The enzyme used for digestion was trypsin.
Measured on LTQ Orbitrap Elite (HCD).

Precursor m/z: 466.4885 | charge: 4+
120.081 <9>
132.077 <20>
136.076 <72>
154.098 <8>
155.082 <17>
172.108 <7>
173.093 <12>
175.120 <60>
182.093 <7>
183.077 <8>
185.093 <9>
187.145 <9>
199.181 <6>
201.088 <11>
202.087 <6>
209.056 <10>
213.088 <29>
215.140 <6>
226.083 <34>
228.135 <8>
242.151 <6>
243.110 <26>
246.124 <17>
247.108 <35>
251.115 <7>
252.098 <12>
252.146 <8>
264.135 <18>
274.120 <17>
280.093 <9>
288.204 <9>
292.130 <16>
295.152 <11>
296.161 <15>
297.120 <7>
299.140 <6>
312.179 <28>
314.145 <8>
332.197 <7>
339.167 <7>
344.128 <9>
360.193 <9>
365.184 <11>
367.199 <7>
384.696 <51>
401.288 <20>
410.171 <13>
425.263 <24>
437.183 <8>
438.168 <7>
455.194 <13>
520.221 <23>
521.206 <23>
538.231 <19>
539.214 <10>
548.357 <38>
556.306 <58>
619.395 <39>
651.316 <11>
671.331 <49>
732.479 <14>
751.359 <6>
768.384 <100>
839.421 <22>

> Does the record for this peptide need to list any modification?
No reportable modification.

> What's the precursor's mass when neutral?
Result 1861.925 Da; calc: (m/z − 1.00728) × 4.

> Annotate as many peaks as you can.
175.120 is y(1) +R | 312.179 is y(2) +H | 425.263 is y(3) +L | 556.306 is y(4) +M | 671.331 is y(5) +D | 768.384 is y(6) +P | 384.696 is y(6)++ | 839.421 is y(7) +A | 292.130 is b(2) +QY | 455.194 is b(3) +Y | 295.152 is y(2)-NH3 | 751.359 is y(6)-NH3 | 274.120 is b(2)-H2O | 437.183 is b(3)-H2O | 438.168 is b(3)-NH3 | 538.231 is b(4)-H2O | 539.214 is b(4)-NH3 | 651.316 is b(5)-H2O | 264.135 is a(2) | 185.093 is internal PD-CO | 187.145 is internal TL-CO | 213.088 is internal PD | 215.140 is internal TL | 228.135 is internal LN | 243.110 is internal NQ | 314.145 is internal NQA | 344.128 is internal PDM | 136.076 is imm Y

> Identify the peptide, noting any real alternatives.
QYYTLLNQAPDMLHR, probability 99%
Another precursor seems to contribute: EALAFIIR, 2+, precursor 466.78. Ions: 201.088 is b(2) | 288.204 is y(2) | 401.288 is y(3) | 548.357 is y(4) | 619.395 is y(5) | 732.479 is y(6)